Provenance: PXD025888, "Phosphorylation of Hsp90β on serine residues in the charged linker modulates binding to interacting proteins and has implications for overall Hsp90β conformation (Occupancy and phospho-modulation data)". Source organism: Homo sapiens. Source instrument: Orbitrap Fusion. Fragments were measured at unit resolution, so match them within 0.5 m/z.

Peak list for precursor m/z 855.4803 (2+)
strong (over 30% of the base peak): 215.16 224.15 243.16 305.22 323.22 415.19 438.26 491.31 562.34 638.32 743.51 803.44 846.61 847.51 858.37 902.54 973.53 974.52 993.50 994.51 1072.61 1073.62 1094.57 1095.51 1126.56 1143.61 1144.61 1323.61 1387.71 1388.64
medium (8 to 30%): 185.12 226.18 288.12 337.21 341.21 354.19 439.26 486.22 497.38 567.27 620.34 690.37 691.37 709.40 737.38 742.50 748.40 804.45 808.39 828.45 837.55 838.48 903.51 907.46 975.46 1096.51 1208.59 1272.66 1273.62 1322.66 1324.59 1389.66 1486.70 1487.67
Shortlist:
- SK[Label:13C(6)15N(2)]VDEAVAVLQAHQAK[Label:13C(6)15N(2)] - 99%
Mass error: +1.0 ppm | Matched intensity: 57% | Bonds covered: 13 of 15
Fragment assignments: 973.53 (y9), 846.61 (precursor-H2O(2+)), 224.15 (b2), 974.52 (y9 isotope), 803.44 (y7), 1072.61 (y10), 902.54 (y8), 491.31 (y4), 323.22 (b3), 1073.62 (y10 isotope), 1143.61 (y11), 1387.71 (y13), 1388.64 (y13 isotope), 305.22 (b3-H2O), 562.34 (y5), 1144.61 (y11 isotope), 438.26 (b4), 638.32 (b6), 903.51 (y8 isotope), 737.38 (b7), 690.37 (y6), 804.45 (y7 isotope), 337.21 (y3-NH3), 567.27 (b5), 354.19 (y3), 709.40 (a7), 1272.66 (y12), 226.18 (y2), 907.46 (b9), 808.39 (b8), 1486.70 (y14), 620.34 (b6-H2O)